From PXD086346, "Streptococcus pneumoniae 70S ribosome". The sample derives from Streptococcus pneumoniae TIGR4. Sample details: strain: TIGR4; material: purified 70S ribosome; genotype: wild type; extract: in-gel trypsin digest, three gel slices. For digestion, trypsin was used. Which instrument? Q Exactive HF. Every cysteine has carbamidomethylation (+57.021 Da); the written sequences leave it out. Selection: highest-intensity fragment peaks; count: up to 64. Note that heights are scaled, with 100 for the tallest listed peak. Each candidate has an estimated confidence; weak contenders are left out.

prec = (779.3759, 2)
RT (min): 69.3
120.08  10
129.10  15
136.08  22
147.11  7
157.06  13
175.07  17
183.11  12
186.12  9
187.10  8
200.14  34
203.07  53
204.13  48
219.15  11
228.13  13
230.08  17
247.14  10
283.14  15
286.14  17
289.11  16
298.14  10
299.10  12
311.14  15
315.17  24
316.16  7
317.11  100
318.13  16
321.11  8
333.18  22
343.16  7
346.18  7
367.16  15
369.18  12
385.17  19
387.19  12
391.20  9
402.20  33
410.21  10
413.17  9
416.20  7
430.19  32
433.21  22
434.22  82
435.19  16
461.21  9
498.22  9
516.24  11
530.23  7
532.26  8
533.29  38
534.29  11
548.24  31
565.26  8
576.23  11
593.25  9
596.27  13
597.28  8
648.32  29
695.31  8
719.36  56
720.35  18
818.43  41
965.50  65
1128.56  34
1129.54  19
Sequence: SDNLYFVADVTEGK - high
Mods: none
Chemical formula: C69H104N16O25
Calculated mass: 1556.7359 Da
Precursor mass error: +0.9 ppm
Bonds covered: 12 of 13
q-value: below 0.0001
Source protein: Endolytic murein transglycosylase (mltG, Q8CYJ8)
Position in protein: 515-528
Neutral mass: 1556.737 Da
Order not shown by the fragments: S1-D2
Labelled peaks:
120.08  10 = immonium F
129.10  15 = y1-H2O+
136.08  22 = immonium Y
147.11  7 = y1+
157.06  13 = unassigned
175.07  17 = a2+
183.11  12 = unassigned
186.12  9 = y2-H2O+
187.10  8 = unassigned
200.14  34 = internal-NL-CO
203.07  53 = b2+
204.13  48 = y2+
219.15  11 = internal-FV-CO
228.13  13 = internal-NL
230.08  17 = internal-DN
247.14  10 = internal-FV
283.14  15 = internal-YF-CO
286.14  17 = internal-VAD
289.11  16 = a3+
298.14  10 = unassigned
299.10  12 = b3-H2O+
311.14  15 = internal-YF
315.17  24 = y3-H2O+
316.16  7 = unassigned
317.11  100 = b3+
318.13  16 = unassigned
321.11  8 = unassigned
333.18  22 = y3+
343.16  7 = internal-DNL
346.18  7 = unassigned
367.16  15 = unassigned
369.18  12 = unassigned
385.17  19 = unassigned
387.19  12 = internal-ADVT
391.20  9 = internal-NLY
402.20  33 = a4+
410.21  10 = internal-YFV
413.17  9 = b4-NH3+
416.20  7 = unassigned
430.19  32 = b4+
433.21  22 = internal-FVAD
434.22  82 = y4+
435.19  16 = unassigned
461.21  9 = unassigned
498.22  9 = unassigned
516.24  11 = unassigned
530.23  7 = unassigned
532.26  8 = unassigned
533.29  38 = y5+
534.29  11 = unassigned
548.24  31 = unassigned
565.26  8 = a5+
576.23  11 = b5-NH3+
593.25  9 = b5+
596.27  13 = unassigned
597.28  8 = unassigned
648.32  29 = y6+
695.31  8 = unassigned
719.36  56 = y7+
720.35  18 = unassigned
818.43  41 = y8+
965.50  65 = y9+
1128.56  34 = y10+
1129.54  19 = unassigned